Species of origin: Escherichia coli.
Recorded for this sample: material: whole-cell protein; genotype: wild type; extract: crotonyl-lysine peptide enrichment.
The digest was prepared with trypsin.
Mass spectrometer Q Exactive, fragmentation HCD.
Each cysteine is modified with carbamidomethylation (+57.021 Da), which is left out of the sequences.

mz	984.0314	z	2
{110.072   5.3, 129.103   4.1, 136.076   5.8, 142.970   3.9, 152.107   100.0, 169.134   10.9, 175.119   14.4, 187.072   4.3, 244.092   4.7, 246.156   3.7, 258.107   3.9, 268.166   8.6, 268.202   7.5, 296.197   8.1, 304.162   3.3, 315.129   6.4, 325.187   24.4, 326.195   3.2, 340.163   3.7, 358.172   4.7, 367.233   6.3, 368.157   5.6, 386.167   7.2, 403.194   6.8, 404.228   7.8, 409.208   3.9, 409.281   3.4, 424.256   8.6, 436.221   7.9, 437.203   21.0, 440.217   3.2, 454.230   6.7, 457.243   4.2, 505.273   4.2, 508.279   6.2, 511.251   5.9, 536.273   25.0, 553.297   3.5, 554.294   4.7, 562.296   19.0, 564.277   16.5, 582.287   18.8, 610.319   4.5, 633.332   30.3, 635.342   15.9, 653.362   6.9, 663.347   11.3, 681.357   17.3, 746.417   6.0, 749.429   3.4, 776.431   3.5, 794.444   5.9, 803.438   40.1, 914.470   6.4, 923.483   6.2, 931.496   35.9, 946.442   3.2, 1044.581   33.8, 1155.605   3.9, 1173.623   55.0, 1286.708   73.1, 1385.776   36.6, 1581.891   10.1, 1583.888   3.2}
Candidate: AGEGAK(+68.03)VIELQGIAGTSAAR [high, 99%]
Mods: crotonylation on K6; Backbone bonds with an ion: 16 of 19; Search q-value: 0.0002; Protein match: Ribose import binding protein RbsB (rbsB, P02925); Residues: 145-164; Protein's organism: Escherichia coli; Measured neutral mass: 1966.048 Da
Identified fragments:
mz,ion
1286.708,y13
1173.623,y12
803.438,y9
1385.776,y14
931.496,y10
1044.581,y11
633.332,y7
325.187,internal-GAK(+68.03)
562.296,y6
582.287,b6
681.357,b7
564.277,b6-H2O
635.342,y13-NH3^2+
175.119,y1
663.347,b7-H2O
1581.891,y15
268.166,internal-AK(+68.03)
424.256,internal-GAK(+68.03)V
296.197,internal-K(+68.03)V
404.228,y4
268.202,internal-K(+68.03)V-CO
386.167,b5
653.362,a7
454.230,internal-EGAK(+68.03)
315.129,b4
914.470,y10-NH3
367.233,internal-AK(+68.03)V
923.483,b9
746.417,y8
794.444,b8
368.157,b5-H2O
358.172,a5
244.092,internal-GEG
554.294,a6
187.072,internal-GE
457.243,y10-H2O^2+
505.273,y5
258.107,b3
1155.605,y12-H2O
246.156,y2
776.431,b8-H2O
409.281,internal-K(+68.03)VI